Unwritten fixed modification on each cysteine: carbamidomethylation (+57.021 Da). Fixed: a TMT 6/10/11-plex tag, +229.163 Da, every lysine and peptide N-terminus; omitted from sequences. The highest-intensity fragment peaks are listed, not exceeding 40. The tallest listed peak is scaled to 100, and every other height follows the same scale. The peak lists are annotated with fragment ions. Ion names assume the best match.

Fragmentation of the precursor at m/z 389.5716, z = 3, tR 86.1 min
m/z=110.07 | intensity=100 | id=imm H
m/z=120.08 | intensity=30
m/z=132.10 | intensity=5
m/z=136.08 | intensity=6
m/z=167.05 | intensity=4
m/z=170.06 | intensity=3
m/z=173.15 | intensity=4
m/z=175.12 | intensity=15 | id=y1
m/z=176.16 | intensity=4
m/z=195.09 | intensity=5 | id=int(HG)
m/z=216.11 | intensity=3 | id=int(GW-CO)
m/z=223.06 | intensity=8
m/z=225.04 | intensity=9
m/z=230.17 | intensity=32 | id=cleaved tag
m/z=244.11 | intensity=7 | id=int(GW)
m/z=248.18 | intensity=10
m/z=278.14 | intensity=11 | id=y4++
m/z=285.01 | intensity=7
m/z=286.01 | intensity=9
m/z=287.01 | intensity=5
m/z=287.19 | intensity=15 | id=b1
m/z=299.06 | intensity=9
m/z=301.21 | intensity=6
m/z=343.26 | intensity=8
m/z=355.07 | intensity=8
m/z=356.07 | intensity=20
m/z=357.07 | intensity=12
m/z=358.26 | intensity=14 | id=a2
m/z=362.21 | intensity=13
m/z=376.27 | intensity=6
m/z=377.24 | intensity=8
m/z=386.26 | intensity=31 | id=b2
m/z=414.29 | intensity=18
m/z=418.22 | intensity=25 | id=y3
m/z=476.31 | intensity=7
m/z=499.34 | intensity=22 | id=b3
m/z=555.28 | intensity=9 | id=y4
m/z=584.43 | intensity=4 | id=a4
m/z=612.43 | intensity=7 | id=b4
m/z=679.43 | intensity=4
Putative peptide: GVLLHGWR
Conf.: very strong, 99%
Close rivals: none found
Chemical formula: C52[13C]4H88N15[15N]O11
Theoretical neutral mass: 1165.6923 Da

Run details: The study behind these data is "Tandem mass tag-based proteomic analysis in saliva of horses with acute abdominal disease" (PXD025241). The sample was prepared from Equus caballus. Sample details: material: saliva; mixed conditions: acute abdominal disease and healthy horses with pooled internal standard. The peptides come from proteins digested with trypsin. Instrument = Q Exactive Plus.